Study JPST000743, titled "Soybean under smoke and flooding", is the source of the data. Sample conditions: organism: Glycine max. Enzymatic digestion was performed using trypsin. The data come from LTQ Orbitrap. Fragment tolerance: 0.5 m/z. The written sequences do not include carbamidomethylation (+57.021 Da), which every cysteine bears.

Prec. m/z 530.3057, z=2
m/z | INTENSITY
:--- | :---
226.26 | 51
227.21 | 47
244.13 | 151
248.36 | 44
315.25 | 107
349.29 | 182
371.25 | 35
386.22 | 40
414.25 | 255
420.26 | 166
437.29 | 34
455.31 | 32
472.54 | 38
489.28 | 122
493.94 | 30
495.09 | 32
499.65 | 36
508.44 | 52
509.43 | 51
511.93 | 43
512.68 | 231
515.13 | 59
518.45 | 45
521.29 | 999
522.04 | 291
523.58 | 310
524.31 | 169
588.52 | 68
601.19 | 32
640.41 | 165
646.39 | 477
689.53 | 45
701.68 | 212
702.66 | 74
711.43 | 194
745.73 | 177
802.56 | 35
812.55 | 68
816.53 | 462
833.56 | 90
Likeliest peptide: DQAVLLATTK
How sure: 99%
Formula: C46H82N12O16
Explained intensity: 58%
Bonds covered: 6 of 9
Observed mass: 1058.597 Da
Order not fixed by the main ion series: D1-Q2, T9-K10
Peak labels:
349.29: y3
420.26: y4
646.39: y6
816.53: y8
244.13: b2
315.25: b3
414.25: b4
640.41: b6
711.43: b7
812.55: b8
226.26: b2-H2O
386.22: a4
521.29: parent-H2O++